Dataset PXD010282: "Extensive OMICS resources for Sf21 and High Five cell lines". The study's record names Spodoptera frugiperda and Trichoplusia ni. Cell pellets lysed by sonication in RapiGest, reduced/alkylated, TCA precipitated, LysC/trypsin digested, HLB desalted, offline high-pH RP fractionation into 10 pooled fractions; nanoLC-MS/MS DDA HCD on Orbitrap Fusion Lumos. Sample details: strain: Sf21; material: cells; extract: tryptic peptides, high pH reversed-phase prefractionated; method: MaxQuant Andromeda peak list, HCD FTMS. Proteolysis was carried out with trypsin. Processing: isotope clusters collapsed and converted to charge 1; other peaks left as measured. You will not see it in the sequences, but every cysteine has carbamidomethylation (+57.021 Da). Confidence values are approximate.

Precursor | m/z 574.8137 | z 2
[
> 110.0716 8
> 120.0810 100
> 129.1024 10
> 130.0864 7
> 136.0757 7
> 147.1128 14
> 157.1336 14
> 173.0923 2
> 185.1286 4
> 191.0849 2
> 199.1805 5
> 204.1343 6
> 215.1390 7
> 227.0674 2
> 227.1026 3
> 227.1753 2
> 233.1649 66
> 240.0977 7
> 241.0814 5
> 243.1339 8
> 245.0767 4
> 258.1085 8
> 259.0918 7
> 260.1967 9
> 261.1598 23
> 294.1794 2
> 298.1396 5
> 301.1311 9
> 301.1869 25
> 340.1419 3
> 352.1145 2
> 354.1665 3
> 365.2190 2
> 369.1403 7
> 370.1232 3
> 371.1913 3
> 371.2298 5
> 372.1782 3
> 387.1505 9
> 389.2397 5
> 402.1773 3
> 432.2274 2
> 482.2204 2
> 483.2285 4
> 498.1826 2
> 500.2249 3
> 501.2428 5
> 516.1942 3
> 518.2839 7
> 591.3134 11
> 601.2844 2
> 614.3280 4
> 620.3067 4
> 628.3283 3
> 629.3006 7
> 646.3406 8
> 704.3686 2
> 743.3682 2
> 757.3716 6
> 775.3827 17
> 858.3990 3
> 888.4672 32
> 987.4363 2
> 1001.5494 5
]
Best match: FLLEQEELK (almost certain)
Chemical formula: C53H85N11O17; Theoretical neutral mass: 1147.6125 Da; Precursor error: +0.3 ppm; Bonds covered: 8 of 8; Neutral mass: 1147.613 Da; Termini: one end was not made by the enzyme
Explained peaks:
[
> 110.0716 8 unassigned
> 120.0810 100 imm F
> 129.1024 10 y1-18
> 130.0864 7 y1-17
> 136.0757 7 unassigned
> 147.1128 14 y1
> 157.1336 14 unassigned
> 173.0923 2 unassigned
> 185.1286 4 unassigned
> 191.0849 2 unassigned
> 199.1805 5 internal-LL-28
> 204.1343 6 unassigned
> 215.1390 7 internal-LE-28
> 227.0674 2 unassigned
> 227.1026 3 unassigned
> 227.1753 2 internal-LL
> 233.1649 66 a2
> 240.0977 7 internal-EQ-18
> 241.0814 5 internal-EE-18
> 243.1339 8 internal-LE
> 245.0767 4 unassigned
> 258.1085 8 internal-EQ
> 259.0918 7 internal-EE
> 260.1967 9 y2
> 261.1598 23 b2
> 294.1794 2 unassigned
> 298.1396 5 unassigned
> 301.1311 9 unassigned
> 301.1869 25 unassigned
> 340.1419 3 unassigned
> 352.1145 2 unassigned
> 354.1665 3 internal-EEL-18
> 365.2190 2 unassigned
> 369.1403 7 internal-EQE-18
> 370.1232 3 unassigned
> 371.1913 3 internal-LEQ
> 371.2298 5 y3-18
> 372.1782 3 internal-EEL
> 387.1505 9 internal-EQE
> 389.2397 5 y3
> 402.1773 3 unassigned
> 432.2274 2 unassigned
> 482.2204 2 unassigned
> 483.2285 4 unassigned
> 498.1826 2 unassigned
> 500.2249 3 unassigned
> 501.2428 5 unassigned
> 516.1942 3 internal-EQEE
> 518.2839 7 y4
> 591.3134 11 unassigned
> 601.2844 2 unassigned
> 614.3280 4 unassigned
> 620.3067 4 unassigned
> 628.3283 3 y5-18
> 629.3006 7 unassigned
> 646.3406 8 y5
> 704.3686 2 unassigned
> 743.3682 2 b6-17
> 757.3716 6 y6-18
> 775.3827 17 y6
> 858.3990 3 unassigned
> 888.4672 32 y7
> 987.4363 2 unassigned
> 1001.5494 5 y8
]